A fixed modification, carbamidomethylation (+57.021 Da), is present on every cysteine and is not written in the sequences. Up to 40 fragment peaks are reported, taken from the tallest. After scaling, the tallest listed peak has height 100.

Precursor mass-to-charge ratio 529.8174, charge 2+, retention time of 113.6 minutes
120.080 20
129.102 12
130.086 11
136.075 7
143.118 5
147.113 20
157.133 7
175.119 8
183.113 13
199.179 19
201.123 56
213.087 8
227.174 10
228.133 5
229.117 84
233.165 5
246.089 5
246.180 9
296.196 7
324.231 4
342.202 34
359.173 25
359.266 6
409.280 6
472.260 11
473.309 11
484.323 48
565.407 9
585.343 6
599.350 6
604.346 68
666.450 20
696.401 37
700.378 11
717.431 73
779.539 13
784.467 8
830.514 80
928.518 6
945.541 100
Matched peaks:
- y1, 147.113
- y2, 246.180
- y3, 359.266
- y4, 473.309
- y5, 604.346
- y6, 717.431
- y7, 830.514
- y8, 945.541
- b2, 229.117
- b3, 342.202
- y1-H2O, 129.102
- y1-NH3, 130.086
- y8-NH3, 928.518
- a2, 201.123
- internal LL-CO, 199.179
- internal LL, 227.174
- internal NL, 228.133
- internal MN, 246.089
- internal LMN, 359.173
- internal LLMN, 472.260
Possible identities: {"IDLLMNLVK": 0.99}
Modified residues: none | Molecular formula: C48H87N11O13S | Calculated monoisotopic mass: 1057.6206 Da | Mass error: -0.3 ppm | Order not fixed by the main ion series: none
Probable co-eluting peptide: TIKPLIILPDPVLR, charge 3, m/z 530.01; its peaks: y1 175.119, y4 484.323, y5 599.350, b6 666.450, y6 696.401, b7 779.539

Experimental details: Protease for the digest: trypsin. Spectra from Orbitrap Exploris 480, fragmentation method HCD.